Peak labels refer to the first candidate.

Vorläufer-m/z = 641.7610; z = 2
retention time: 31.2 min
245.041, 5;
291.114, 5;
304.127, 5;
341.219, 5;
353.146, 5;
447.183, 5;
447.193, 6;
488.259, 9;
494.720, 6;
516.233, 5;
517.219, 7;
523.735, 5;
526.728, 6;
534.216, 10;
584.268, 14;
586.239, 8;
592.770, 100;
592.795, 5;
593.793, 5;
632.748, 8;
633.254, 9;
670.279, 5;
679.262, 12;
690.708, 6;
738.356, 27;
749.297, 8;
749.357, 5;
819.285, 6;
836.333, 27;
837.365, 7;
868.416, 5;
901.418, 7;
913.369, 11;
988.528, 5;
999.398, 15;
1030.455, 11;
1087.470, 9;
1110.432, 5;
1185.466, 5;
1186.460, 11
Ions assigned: y4 (586.239) | y5 (749.297) | y6 (836.333) | y7 (999.398) | y9 (1185.466) | b4 (447.183) | b5 (534.216) | y4-H3PO4 (488.259) | y6-H3PO4 (738.356) | y7-H3PO4 (901.418) | y8-H3PO4 (1030.455) | y8-H2O (1110.432) | y9-H3PO4 (1087.470) | b6-H2O (679.262) | b8-H3PO4 (913.369) | precursor-H3PO4²⁺ (592.770) | precursor-H2O²⁺ (632.748) | precursor-NH3²⁺ (633.254)
Best hit: PGEYSYFS[+79.9663]PR (0.99)
Modifications: phosphorylation on S8
Mass error: +0.6 ppm
Backbone bonds with an ion: 5 of 9
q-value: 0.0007
Source protein: Condensin complex subunit 2 (NCAPH, Q15003)
Neutral mass: 1281.507 Da
Residues whose order the peaks leave open: G2-E3, F7-R10

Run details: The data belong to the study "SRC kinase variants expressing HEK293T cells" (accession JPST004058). This one is from Homo sapiens. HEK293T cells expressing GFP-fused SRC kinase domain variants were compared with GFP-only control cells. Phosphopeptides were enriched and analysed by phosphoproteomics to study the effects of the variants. Experimental condition: strain: HEK293T; material: cell lysate; extract: TiO2 phosphopeptide enrichment. Protease for the digest: trypsin.